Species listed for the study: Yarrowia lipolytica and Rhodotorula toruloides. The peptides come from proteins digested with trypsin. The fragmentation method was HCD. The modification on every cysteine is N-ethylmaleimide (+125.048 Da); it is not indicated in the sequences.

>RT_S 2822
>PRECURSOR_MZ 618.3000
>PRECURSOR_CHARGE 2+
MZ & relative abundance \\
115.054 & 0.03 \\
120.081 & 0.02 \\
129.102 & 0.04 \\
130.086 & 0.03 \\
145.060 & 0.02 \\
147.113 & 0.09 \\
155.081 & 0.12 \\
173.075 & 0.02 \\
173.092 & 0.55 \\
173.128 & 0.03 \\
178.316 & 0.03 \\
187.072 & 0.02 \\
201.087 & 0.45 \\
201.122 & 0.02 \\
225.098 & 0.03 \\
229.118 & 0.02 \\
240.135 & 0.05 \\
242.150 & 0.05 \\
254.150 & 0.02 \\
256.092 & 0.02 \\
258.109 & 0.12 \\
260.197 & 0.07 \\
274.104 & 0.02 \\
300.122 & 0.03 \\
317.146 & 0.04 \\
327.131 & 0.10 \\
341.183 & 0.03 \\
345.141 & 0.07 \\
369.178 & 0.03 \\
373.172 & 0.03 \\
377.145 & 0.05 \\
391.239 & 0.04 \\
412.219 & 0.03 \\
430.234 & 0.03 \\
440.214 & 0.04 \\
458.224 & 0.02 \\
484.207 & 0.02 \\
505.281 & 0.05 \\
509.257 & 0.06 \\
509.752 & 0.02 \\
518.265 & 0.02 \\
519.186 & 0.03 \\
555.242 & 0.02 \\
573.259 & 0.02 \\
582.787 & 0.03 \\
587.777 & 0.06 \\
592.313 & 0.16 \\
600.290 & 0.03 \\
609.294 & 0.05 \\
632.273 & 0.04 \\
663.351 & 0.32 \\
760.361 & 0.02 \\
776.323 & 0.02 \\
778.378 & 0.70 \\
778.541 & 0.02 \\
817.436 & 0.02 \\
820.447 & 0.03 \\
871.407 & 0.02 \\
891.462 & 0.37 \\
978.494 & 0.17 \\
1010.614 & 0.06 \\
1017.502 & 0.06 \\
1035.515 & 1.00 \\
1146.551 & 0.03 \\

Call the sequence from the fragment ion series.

The precursor ion (m/z 618.3000, charge 2+) has a neutral mass of 1234.585 Da.

y series, reading in from the C-terminus, initial value water plus a proton (19.018):
y1 147.113: +128.095 = K
y2 260.197: +113.084 = L/I
y3 391.239: +131.042 = M
y4 505.281: +114.042 = N
y5 592.313: +87.032 = S
y6 663.351: +71.038 = A
y7 778.378: +115.027 = D
y8 891.462: +113.084 = L/I
y9 978.494: +87.032 = S
y10 1035.515: +57.021 = G
From: last y ion; to: whole peptide (MH+); difference: 200.08 = possibly A + E (order not shown)

Stepping through the b ions from the N-terminus, beginning from a proton (1.007):
b2 201.087: +200.080 = possibly A + E (order not shown)
b3 258.109: +57.022 = G
b4 345.141: +87.032 = S
b5 458.224: +113.083 = L/I

Result: [200.080]GSLDASNMLK, incomplete where a mass is shown. L stands for leucine or isoleucine, which have the same mass.

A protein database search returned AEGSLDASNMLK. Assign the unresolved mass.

200.080 = AE (calculated 200.080)
Calculated mass 1234.586 Da; observed 1234.585 Da.

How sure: secure
Fragment assignments: 129.102 y1-H2O+, 130.086 y1-NH3+, 145.060 int. GS, 147.113 y1+, 173.092 a2+, 173.128 int. SL-CO, 187.072 int. EG, 201.087 b2+, 201.122 int. SL, 229.118 int. LD, 256.092 int. EGS-H2O, 258.109 b3+, 260.197 y2+, 274.104 int. EGS, 317.146 a4+, 327.131 b4-H2O+, 345.141 b4+, 373.172 int. GSLD, 391.239 y3+, 440.214 b5-H2O+, 458.224 b5+, 505.281 y4+, 509.257 y10-H2O++, 509.752 y10-NH3++, 518.265 y10++, 555.242 b6-H2O+, 582.787 y11++, 592.313 y5+, 609.294 parent-H2O++, 663.351 y6+, 760.361 y7-H2O+, 778.378 y7+, 891.462 y8+, 978.494 y9+, 1017.502 y10-H2O+, 1035.515 y10+, 1146.551 y11-H2O+